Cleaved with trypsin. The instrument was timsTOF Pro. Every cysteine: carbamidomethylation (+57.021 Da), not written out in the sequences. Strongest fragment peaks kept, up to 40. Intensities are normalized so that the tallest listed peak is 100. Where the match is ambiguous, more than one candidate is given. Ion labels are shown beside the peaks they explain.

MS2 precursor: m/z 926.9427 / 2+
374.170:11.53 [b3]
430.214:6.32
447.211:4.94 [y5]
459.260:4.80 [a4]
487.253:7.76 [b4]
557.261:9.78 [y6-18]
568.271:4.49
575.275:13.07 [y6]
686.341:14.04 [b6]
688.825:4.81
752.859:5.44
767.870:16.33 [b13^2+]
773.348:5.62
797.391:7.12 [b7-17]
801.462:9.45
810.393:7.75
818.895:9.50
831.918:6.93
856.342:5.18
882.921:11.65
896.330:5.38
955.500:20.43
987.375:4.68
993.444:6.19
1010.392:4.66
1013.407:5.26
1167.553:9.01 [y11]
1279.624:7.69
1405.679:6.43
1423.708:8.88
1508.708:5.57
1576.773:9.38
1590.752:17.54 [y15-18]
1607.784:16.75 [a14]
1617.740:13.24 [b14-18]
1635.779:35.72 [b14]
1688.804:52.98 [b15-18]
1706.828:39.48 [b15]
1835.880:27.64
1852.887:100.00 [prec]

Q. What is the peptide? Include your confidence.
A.
#1 LMEIAQQQHAQQQTAGA: 99%

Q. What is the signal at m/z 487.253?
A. It is b4 at m/z 487.253: the first 4 residues (LMEI), charge 1+.

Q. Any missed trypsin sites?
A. No missed cleavages.